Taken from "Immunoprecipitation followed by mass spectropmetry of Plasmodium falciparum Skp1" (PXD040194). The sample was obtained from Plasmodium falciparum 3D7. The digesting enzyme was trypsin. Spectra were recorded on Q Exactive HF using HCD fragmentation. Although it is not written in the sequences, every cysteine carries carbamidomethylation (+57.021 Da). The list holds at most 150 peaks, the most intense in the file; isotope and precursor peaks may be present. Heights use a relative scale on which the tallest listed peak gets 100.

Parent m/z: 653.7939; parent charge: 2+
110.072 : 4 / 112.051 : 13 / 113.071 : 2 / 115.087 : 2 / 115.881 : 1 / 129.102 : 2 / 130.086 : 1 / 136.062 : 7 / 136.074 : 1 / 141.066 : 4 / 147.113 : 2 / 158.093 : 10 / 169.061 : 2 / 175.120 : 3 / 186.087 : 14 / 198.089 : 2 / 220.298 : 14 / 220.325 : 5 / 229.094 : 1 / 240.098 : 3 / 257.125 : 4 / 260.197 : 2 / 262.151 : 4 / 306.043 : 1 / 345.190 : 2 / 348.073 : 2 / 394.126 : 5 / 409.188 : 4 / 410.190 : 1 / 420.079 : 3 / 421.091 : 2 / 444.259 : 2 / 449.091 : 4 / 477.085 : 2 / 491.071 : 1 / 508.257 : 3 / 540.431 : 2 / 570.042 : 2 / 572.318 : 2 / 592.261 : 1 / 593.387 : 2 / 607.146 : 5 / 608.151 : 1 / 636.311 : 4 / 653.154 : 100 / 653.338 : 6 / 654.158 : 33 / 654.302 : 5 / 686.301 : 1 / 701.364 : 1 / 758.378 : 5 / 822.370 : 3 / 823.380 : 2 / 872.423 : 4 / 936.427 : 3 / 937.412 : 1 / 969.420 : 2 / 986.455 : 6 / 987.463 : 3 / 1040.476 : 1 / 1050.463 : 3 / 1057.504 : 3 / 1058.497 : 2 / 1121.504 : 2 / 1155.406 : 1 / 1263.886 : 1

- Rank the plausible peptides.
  {"NAANNGEQVM(+15.99)SR": "99%"}

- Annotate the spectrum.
  158.093 is a(2), 169.061 is b(2)-NH3, 175.120 is y(1), 186.087 is b(2), 240.098 is b(3)-NH3, 257.125 is b(3), 262.151 is y(2), 345.190 is y(3)-CH4SO, 409.188 is y(3), 410.190 is y(3)+i, 444.259 is y(4)-CH4SO, 508.257 is y(4), 572.318 is y(5)-CH4SO, 636.311 is y(5), 758.378 is y(7)-CH4SO, 822.370 is y(7), 823.380 is y(7)+i, 872.423 is y(8)-CH4SO, 936.427 is y(8), 1050.463 is y(9), 1057.504 is y(10)-CH4SO, 1121.504 is y(10)

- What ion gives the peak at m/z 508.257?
  m/z 508.257 corresponds to y(4), i.e. the last 4 residues (VMSR), charge 1+.

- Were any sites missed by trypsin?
  No, none.

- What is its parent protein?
  Knob-associated histidine-rich protein (PF3D7_0202000, Q9TY99), residues 624 to 635.

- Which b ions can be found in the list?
  b2 and b3.